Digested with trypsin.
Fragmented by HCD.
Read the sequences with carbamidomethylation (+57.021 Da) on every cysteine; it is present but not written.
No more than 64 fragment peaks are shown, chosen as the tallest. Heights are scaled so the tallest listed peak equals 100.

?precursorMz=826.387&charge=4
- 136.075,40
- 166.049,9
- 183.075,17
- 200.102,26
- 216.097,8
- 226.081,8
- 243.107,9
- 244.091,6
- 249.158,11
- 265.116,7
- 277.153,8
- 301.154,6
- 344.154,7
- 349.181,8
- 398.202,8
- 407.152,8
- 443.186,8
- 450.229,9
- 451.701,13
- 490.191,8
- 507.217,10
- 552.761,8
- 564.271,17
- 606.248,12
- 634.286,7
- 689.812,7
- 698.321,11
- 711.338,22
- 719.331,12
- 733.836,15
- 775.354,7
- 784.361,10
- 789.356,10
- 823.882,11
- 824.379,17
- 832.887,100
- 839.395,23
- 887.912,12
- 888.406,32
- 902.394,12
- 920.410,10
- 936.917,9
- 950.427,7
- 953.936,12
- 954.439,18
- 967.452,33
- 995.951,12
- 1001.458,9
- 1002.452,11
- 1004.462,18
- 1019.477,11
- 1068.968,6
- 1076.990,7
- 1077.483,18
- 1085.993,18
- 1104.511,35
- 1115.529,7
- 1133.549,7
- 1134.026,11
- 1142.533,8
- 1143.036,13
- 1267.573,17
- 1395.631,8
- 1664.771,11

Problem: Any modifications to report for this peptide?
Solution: No modifications to list.

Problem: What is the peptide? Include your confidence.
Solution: AQQDYLNSVIYTNQPTAQYHQQFNTSSR (confident)

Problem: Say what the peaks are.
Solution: 136.075 [imm(Y)], 183.075 [b(2)-NH3], 200.102 [b(2)], 216.097 [int TN], 243.107 [int NQ], 244.091 [int QD], 249.158 [int YL-CO], 265.116 [int YT], 277.153 [int YL], 344.154 [int TNQ], 349.181 [y(3)], 398.202 [int QPTA], 407.152 [int QDY], 443.186 [b(4)], 450.229 [y(4)], 507.217 [int YTNQ], 552.761 [y(9) 2+], 564.271 [y(5)], 606.248 [b(5)], 634.286 [y(10) 2+], 689.812 [y(11)-NH3 2+], 698.321 [y(11) 2+], 711.338 [y(6)], 719.331 [b(6)], 733.836 [y(12) 2+], 775.354 [y(13)-H2O 2+], 784.361 [y(13) 2+], 823.882 [y(14)-H2O 2+], 824.379 [y(14)-NH3 2+], 832.887 [y(14) 2+], 839.395 [y(7)], 887.912 [y(15)-H2O 2+], 888.406 [y(15)-NH3 2+], 902.394 [b(8)-H2O], 920.410 [b(8)], 950.427 [y(8)-NH3], 953.936 [y(16) 2+], 954.439 [y(16) 2+ M+1], 967.452 [y(8)], 995.951 [y(17)-NH3 2+], 1001.458 [b(9)-H2O], 1002.452 [b(9)-NH3], 1004.462 [y(17) 2+], 1019.477 [b(9)], 1076.990 [y(18)-H2O 2+], 1077.483 [y(18)-NH3 2+], 1085.993 [y(18) 2+], 1104.511 [y(9)], 1115.529 [b(10)-NH3], 1134.026 [y(19)-NH3 2+], 1142.533 [y(19) 2+], 1143.036 [y(19) 2+ M+1], 1267.573 [y(10)], 1395.631 [y(11)], 1664.771 [y(14)]